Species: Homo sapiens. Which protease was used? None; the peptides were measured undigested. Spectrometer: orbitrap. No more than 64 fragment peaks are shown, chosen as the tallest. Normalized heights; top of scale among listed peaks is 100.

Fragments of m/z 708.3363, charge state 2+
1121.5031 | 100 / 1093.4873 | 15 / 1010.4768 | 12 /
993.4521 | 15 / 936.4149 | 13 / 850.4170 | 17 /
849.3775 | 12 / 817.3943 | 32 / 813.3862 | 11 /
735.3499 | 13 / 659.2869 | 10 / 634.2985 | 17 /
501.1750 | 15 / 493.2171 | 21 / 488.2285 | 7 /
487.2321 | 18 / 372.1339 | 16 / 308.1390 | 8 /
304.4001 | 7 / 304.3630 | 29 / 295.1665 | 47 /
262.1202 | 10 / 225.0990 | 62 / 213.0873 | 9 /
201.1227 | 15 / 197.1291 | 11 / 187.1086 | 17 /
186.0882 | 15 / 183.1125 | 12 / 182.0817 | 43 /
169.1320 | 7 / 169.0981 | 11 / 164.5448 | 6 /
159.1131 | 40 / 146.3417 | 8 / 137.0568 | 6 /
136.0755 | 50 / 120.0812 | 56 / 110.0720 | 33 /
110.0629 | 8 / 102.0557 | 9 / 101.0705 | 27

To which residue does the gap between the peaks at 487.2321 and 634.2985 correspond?
It works out to 147.0664, which fits phenylalanine (F) (residue mass 147.0684).

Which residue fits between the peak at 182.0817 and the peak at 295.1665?
The difference is 113.0848, which corresponds to leucine or isoleucine (L/I), residue mass 113.0841.

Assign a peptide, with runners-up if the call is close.
SVYHFTNSGQLY
Confidence: very strong, 99%
Not ruled out: none found

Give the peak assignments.
182.0817,y1
295.1665,y2
187.1086,b2
487.2321,b4
634.2985,b5
735.3499,b6
936.4149,b8
993.4521,b9
1121.5031,b10
169.0981,b2-H2O
159.1131,a2
186.0882,GQ internal
101.0705,Imm-Q
110.0720,Imm-H
120.0812,Imm-F
136.0755,Imm-Y

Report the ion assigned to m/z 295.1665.
That peak, m/z 295.1665, is y2: the last 2 residues (LY), charge 1+.

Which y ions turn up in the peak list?
y1 and y2.

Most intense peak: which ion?
At m/z 1121.5031 the ion is b10, which denotes the first 10 residues (SVYHFTNSGQ), charge 1+.